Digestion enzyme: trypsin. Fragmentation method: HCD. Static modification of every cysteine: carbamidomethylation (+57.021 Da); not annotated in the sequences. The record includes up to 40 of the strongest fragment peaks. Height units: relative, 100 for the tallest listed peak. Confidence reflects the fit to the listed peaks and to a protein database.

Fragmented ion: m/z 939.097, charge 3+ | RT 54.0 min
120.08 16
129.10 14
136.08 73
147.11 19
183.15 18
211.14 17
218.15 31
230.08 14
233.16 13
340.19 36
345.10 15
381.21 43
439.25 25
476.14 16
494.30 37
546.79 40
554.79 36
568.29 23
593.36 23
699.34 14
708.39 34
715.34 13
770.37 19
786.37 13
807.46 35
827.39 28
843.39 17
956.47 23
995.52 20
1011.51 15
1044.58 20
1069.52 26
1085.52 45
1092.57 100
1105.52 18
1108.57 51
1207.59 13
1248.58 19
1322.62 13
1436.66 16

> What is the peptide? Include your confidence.
PLEVEM[Oxidation]AGIEYMNDDPGMVDVLYAK
Probability correct: 0.95
Runners-up: none

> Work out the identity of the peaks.
y10 at 1092.57, imm Y at 136.08, b10 at 1085.52, y3 at 381.21, y10^2+ at 546.79, y4 at 494.30, b3 at 340.19, y7 at 807.46, y6 at 708.39, y2 at 218.15, b4 at 439.25, y5 at 593.36, b9 at 956.47, b5 at 568.29, y9 at 995.52, y1 at 147.11, b11 at 1248.58, a2 at 183.15, b2 at 211.14, b8 at 843.39, internal MNDD at 476.14, y13 at 1436.66, internal NDD at 345.10, internal ND at 230.08, y1-H2O at 129.10, y12 at 1322.62, y11 at 1207.59, b6 at 715.34, b7 at 786.37

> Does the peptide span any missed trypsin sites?
None were missed.

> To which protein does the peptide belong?
Activating signal cointegrator 1 complex subunit 1 (ASCC1, Q8N9N2), residues 244 to 268.

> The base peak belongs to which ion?
The m/z 1092.57 peak is y10, meaning the last 10 residues (PGMVDVLYAK), charge 1+.

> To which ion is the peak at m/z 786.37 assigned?
m/z 786.37 represents b7, namely the first 7 residues (PLEVEMA), charge 1+.